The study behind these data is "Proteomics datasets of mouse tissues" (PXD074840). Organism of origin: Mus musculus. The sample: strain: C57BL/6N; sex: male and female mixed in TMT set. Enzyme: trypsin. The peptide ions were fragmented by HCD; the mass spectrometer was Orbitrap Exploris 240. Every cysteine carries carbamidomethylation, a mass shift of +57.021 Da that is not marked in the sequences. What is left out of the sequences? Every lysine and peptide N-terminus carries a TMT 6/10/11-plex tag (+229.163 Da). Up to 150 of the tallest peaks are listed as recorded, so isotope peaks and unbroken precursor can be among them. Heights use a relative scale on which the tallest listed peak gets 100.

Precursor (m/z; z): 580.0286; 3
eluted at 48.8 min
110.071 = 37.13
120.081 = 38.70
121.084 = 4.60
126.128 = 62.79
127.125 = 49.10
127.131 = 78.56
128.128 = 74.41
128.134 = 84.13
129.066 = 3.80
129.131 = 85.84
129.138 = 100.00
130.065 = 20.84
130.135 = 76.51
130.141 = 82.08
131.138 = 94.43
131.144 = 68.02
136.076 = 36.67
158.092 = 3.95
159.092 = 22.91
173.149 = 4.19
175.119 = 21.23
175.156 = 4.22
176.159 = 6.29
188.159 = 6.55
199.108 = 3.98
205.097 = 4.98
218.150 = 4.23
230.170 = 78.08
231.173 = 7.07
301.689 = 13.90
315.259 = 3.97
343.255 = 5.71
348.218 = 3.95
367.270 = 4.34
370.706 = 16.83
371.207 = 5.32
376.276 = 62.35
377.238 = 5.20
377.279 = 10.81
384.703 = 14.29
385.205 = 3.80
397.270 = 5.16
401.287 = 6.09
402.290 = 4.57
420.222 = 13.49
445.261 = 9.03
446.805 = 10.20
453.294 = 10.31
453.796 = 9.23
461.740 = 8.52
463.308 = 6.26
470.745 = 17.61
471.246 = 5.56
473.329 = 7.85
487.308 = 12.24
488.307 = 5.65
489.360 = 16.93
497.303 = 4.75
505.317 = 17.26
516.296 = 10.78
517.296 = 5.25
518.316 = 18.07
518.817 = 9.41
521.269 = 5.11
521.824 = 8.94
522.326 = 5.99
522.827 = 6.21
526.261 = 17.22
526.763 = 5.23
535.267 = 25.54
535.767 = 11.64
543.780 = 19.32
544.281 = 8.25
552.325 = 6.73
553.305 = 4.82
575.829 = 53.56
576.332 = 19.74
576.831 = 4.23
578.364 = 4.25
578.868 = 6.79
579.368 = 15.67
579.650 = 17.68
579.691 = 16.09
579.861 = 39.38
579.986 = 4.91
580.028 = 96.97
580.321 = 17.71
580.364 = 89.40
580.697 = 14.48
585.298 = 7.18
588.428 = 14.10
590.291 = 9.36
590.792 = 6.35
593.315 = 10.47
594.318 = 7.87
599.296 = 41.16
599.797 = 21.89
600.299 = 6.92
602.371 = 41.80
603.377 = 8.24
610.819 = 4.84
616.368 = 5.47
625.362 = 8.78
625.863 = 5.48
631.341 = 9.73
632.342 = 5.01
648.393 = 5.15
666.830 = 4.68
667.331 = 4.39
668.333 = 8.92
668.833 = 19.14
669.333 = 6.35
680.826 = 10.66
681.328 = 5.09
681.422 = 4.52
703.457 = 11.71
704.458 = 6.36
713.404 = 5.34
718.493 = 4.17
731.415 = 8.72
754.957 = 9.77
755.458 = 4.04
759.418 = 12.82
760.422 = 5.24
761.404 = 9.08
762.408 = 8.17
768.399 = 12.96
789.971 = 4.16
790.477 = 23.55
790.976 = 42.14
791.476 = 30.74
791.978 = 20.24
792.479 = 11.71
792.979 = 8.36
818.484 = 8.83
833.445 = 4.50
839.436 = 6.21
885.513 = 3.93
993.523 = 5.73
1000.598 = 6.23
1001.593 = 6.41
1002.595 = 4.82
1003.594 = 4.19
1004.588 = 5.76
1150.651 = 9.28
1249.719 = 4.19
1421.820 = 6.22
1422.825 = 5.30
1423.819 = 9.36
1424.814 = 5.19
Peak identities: 376.276 y_1, 489.360 y_2, 588.428 y_3, 703.457 y_4, 818.484 y_5, 1004.588 y_7, 681.422 y_8 2+, 377.238 b_1, 518.316 b_5 2+, 1150.651 b_6, 575.829 b_6 2+, 1249.719 b_7, 625.362 b_7 2+, 580.028 parent 3+, 120.081 Imm-F, 230.170 whole tag, 126.128 reporter ion, 127.125 reporter ion, 127.131 reporter ion, 128.128 reporter ion, 128.134 reporter ion, 129.131 reporter ion, 129.138 reporter ion, 130.135 reporter ion, 130.141 reporter ion, 131.138 reporter ion, 131.144 reporter ion, 121.084 Imm-F isotope, 231.173 whole tag isotope, 377.279 y_1 isotope, 518.817 b_5 2+ isotope, 576.332 b_6 2+ isotope, 576.831 b_6 2+ 2nd isotope, 580.364 parent 3+ isotope, 580.697 parent 3+ 2nd isotope, 625.863 b_7 2+ isotope, 704.458 y_4 isotope
Best match: FKSVDDVIK (0.99)
Molecular formula: C72[13C]12H139N14[15N]3O21; Calculated monoisotopic mass: 1737.0645 Da; Precursor mass error: -0.3 ppm; Share of listed intensity explained: 55%; Backbone bonds with an ion: 7 of 8; Source protein: Aldehyde dehydrogenase 1A1 (Aldh1a1, P24549); Taxon: Mus musculus